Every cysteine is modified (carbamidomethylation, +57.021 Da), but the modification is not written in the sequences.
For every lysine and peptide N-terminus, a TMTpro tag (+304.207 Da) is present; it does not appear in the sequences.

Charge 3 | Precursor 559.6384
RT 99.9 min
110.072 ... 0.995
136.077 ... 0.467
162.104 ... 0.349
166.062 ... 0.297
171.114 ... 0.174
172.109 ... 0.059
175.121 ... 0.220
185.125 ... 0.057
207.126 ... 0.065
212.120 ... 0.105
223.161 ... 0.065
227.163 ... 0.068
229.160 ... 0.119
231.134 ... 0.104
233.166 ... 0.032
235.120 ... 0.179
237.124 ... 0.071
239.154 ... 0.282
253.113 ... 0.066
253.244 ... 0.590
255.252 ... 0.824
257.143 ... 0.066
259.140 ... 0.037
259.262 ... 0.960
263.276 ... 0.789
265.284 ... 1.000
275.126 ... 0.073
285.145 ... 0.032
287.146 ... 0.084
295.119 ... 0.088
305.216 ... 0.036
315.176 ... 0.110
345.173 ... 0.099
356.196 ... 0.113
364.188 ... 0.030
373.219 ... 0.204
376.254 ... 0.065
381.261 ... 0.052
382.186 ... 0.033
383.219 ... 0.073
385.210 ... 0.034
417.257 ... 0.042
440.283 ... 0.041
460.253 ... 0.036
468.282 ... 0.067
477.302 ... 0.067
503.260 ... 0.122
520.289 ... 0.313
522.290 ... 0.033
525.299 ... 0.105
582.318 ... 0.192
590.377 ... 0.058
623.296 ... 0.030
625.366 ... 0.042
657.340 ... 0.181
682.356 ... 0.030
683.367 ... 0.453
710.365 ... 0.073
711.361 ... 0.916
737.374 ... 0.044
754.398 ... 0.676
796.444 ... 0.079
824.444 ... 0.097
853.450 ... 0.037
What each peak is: 110.072 (immonium H), 136.077 (immonium Y), 175.121 (y1), 259.140 (y2-NH3), 305.216 (whole tag), 356.196 (y3-NH3), 373.219 (y3), 382.186 (internal-PHF), 440.283 (a1), 468.282 (b1), 503.260 (y4-NH3), 520.289 (y4), 525.299 (b2), 582.318 (b3), 657.340 (y5), 683.367 (a4), 711.361 (b4), 737.374 (y6-NH3), 754.398 (y6), 824.444 (b5)
Rank 1: YGGELVPHFPTR (0.99)
Mods: only the fixed ones
Bond coverage: 10 of 11
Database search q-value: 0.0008
Precursor neutral mass: 1675.893 Da

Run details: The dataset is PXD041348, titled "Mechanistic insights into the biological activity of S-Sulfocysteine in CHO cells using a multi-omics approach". The sample originates from Cricetulus griseus. Sample details: run type: fraction series; strain: CHO-K1 GS; material: cells; extract: tryptic peptides, high pH reversed-phase fraction; fraction: fraction 3. The proteins underwent trypsin digestion. Instrument for these spectra: timsTOF Pro.